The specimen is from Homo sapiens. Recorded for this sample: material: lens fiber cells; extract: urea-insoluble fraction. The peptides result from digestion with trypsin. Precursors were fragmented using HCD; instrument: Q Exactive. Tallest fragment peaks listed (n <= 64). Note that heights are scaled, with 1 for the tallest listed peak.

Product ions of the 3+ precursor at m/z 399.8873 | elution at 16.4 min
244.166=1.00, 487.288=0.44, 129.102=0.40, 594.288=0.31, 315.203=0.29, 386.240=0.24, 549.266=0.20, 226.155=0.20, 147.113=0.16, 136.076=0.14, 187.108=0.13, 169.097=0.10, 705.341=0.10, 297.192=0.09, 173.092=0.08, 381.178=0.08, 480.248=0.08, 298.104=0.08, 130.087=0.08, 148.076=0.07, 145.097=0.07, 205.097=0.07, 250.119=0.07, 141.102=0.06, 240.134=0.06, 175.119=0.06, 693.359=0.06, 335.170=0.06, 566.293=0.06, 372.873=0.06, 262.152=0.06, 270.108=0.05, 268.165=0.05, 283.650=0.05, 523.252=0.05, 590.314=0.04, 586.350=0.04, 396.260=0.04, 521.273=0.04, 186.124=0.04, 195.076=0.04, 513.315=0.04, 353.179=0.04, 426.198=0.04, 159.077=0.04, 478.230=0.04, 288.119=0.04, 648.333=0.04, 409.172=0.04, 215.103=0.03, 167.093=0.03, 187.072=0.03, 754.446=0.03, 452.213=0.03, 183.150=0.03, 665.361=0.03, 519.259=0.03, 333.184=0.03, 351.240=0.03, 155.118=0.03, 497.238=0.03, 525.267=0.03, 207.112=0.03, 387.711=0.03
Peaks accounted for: 147.113 [y1]; 244.166 [y2]; 315.203 [y3]; 386.240 [y4]; 487.288 [y5]; 754.446 [y8]; 187.072 [b1]; 129.102 [y1-H2O]; 130.087 [y1-NH3]; 226.155 [y2-H2O]; 297.192 [y3-H2O]; 298.104 [b2-H2O]; 426.198 [b3-H2O]; 523.252 [b4-H2O]; 594.288 [b5-H2O]; 693.359 [b6-H2O]; 159.077 [a1]; 288.119 [a2]; 141.102 [internal PA-CO]; 145.097 [internal TA-CO]; 169.097 [internal PA]; 173.092 [internal TA]; 240.134 [internal AAP]; 268.165 [internal PAV]; 396.260 [internal KPAV]
Candidate: (+57.02)-EEKPAVTAAPK (confidence 70%) or E(+57.02)EKPAVTAAPK (confidence 10%) or EE(+57.02)KPAVTAAPK (confidence 5%)
Source protein: Alpha-crystallin B chain (CRYAB, P02511)
Taxon: Homo sapiens
Neutral mass: 1196.640 Da